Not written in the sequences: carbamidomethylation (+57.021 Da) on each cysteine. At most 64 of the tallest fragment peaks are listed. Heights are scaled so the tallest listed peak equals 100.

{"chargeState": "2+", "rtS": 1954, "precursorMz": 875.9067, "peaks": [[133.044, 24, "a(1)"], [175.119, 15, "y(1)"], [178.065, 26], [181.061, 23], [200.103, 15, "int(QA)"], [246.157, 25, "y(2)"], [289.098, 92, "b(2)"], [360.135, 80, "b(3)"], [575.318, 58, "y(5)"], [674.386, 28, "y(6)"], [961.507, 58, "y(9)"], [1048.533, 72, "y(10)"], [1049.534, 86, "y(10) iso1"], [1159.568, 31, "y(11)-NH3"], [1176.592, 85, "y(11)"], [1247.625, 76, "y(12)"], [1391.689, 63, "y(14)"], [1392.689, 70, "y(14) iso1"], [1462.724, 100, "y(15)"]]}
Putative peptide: CQAGSAQSSAEVTVEAR - 0.99
Molecular formula: C68H115N23O29S
Theoretical neutral mass: 1749.7952 Da
Share of listed intensity explained: 95%
Cleavages seen: 10 of 16
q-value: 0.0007
Species: Mus musculus
Precursor neutral mass: 1749.799 Da
Stretches of unproven order: C1-Q2, G4-S5, S9-E11, T13-E15

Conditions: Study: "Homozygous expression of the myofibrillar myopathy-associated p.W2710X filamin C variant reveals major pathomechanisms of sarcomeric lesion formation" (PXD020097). In terms of species, the sample is from Mus musculus. Sample conditions: material: soleus muscle fiber sarcoplasm, laser-microdissected; extract: tryptic digest. Proteins were digested with trypsin. Analysis was carried out on Q Exactive.